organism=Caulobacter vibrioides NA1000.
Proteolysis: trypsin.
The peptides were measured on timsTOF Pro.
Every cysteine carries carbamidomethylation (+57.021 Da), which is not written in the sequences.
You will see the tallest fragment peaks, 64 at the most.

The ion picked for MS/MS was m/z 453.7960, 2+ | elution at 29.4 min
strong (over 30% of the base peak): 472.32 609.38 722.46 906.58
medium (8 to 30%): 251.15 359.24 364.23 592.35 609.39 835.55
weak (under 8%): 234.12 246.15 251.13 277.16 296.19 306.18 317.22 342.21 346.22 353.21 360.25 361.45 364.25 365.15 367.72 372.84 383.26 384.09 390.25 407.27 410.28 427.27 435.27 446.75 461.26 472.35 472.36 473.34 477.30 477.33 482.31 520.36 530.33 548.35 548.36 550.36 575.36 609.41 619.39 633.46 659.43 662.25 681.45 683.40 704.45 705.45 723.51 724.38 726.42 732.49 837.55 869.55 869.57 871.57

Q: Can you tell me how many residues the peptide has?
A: 8 residues.

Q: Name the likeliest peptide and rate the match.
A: {"AILHLIAR": "very strong, 99%"}

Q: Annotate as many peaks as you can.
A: 246.15 y2+, 359.24 y3+, 472.32 y4+, 609.38 y5+, 722.46 y6+, 835.55 y7+, 435.27 b4+, 548.36 b5+, 342.21 y3-NH3+, 592.35 y5-NH3+, 705.45 y6-NH3+, 407.27 a4+, 520.36 a5+, 906.58 prec+, 251.15 LH internal, 364.23 ILH internal

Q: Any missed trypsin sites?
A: No missed cleavages.

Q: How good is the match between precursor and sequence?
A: -4.0 ppm, based on a calculated m/z of 453.7978.

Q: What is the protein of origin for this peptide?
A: Amidophosphoribosyltransferase (purF, A0A0H3C8U0), residues 157 to 164.